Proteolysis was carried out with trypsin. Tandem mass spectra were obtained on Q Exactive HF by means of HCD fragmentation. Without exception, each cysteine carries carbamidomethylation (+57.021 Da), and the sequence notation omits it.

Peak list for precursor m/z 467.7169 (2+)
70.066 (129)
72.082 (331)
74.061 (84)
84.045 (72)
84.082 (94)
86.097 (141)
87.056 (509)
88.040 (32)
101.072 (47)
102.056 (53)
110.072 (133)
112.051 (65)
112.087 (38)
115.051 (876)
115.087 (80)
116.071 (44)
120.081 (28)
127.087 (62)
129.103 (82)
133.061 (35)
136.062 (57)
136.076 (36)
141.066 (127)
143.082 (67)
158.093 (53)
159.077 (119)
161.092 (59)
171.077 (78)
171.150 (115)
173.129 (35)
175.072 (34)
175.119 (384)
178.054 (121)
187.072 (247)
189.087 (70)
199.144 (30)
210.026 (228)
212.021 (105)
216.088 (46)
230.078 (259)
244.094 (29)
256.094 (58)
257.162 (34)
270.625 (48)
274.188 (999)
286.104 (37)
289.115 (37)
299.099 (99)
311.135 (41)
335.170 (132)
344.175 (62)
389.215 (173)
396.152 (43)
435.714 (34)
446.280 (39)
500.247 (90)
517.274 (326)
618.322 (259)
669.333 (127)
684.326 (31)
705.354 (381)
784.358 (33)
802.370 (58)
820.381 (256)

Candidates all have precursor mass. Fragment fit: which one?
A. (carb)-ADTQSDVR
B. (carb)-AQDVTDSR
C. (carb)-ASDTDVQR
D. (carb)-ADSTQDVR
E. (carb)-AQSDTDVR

(carb)-ADSTQDVR, labeled D. A count of matched b and y ions gives 7 for A, 3 for B, 5 for C, 9 for D and 5 for E.

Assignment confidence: 85%
Labelled peaks: {"V immonium": 72.082, "T immonium": 74.061, "Q-NH3 immonium": 84.045, "a1": 87.056, "D immonium": 88.040, "Q immonium": 101.072, "R-NH3 immonium": 112.087, "b1": 115.051, "y1-NH3": 158.093, "int ST-CO": 161.092, "int ST-H2O": 171.077, "y1": 175.119, "int ST": 189.087, "b2": 230.078, "int QD": 244.094, "y2-NH3": 257.162, "y2": 274.188, "a3": 289.115, "b3-H2O": 299.099, "y6-H2O²⁺": 344.175, "y3": 389.215, "y4-NH3": 500.247, "y4": 517.274, "y5": 618.322, "y6": 705.354, "y7-H2O": 802.370, "y7": 820.381}